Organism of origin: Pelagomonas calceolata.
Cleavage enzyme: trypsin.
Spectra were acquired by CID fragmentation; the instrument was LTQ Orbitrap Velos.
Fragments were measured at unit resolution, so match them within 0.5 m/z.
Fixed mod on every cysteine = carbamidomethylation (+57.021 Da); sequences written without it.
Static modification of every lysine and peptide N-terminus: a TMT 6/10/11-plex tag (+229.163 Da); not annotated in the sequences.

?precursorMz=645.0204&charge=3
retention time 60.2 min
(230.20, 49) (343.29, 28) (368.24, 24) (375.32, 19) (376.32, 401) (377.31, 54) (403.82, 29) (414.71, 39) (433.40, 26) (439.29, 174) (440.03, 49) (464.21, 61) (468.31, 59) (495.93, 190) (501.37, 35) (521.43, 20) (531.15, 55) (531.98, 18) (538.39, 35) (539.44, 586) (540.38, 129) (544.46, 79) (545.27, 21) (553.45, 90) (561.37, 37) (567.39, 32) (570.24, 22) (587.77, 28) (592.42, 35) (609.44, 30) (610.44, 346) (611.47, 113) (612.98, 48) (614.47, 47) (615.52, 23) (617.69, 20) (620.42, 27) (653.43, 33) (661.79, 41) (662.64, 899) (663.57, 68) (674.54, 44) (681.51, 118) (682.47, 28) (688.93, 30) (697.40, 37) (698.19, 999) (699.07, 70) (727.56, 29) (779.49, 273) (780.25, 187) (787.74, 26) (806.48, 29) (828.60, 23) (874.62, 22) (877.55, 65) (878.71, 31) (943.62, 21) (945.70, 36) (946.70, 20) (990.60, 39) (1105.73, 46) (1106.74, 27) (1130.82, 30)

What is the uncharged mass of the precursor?
From (m/z − 1.00728) × 3 we get 1932.039 Da.

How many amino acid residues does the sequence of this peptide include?
The peptide has 14 residues.

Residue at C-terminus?
Lysine (K).

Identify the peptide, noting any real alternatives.
YSSAPAAIDFAAYK, confident

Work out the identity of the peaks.
y1: 376.32
y1 isotope: 377.31
b7++: 439.29
b8++: 495.93
y2-H2O: 521.43
y2: 539.44
y2 isotope: 540.38
b9++: 553.45
b3: 567.39
y3-H2O: 592.42
y3: 610.44
y3 isotope: 611.47
b4-H2O: 620.42
b11++: 662.64
y4: 681.51
y4 isotope: 682.47
b12++: 698.19
y12++: 727.56
b13++: 779.49
b6: 806.48
y5: 828.60
b7: 877.55
b7 isotope: 878.71
y6: 943.62
b8: 990.60
b9: 1105.73
b9 isotope: 1106.74